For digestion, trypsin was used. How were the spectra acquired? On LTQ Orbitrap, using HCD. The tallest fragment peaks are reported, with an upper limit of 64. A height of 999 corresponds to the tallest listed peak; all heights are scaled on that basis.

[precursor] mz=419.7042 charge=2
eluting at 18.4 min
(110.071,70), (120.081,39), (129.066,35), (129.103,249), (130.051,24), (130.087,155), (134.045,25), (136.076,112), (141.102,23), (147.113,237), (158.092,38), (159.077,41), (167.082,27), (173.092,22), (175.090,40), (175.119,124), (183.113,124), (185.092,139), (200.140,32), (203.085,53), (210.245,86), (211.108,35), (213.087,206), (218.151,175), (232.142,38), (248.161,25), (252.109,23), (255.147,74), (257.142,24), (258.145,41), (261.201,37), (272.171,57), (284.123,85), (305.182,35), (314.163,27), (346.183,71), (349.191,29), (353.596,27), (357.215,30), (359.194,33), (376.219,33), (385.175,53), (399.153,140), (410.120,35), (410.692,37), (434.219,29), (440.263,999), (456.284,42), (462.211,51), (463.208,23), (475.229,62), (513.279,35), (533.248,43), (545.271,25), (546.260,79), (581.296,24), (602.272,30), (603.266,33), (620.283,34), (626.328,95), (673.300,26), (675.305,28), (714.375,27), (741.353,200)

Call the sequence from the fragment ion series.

The neutral mass of the precursor (m/z 419.7042, 2+) is 837.394 Da.

From the C-terminus, the y series, with water plus one proton (19.018) as its origin:
y1 175.119: +156.101 = R
y2 272.171: +97.052 = P
y4 440.263: +168.092 = maybe A + P; order not shown
y ion 626.328: +186.065 = maybe W, or A + D, or E + G; order not shown
y ion 741.353: +115.025 = D
Subtracting the last y ion from MH+: 97.05 = P

The b ions, taken from the N-terminus, build up from a proton (1.007):
b2 213.087: +212.080 = maybe D + P; order not shown
b3 284.123: +71.036 = A
b4 399.153: +115.030 = D

These steps get as far as PDAD<gap 168.092>PR, leaving the gaps open.

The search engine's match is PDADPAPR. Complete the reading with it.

168.092 Da is PA, whose residues add up to 168.090.
Calculated mass 837.398 Da; observed 837.394 Da.

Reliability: 90%
What each peak is: 158.092 [y1-NH3]; 175.119 [y1]; 185.092 [a2]; 213.087 [b2]; 255.147 [y2-NH3]; 272.171 [y2]; 284.123 [b3]; 399.153 [b4]; 440.263 [y4]; 626.328 [y6]; 741.353 [y7]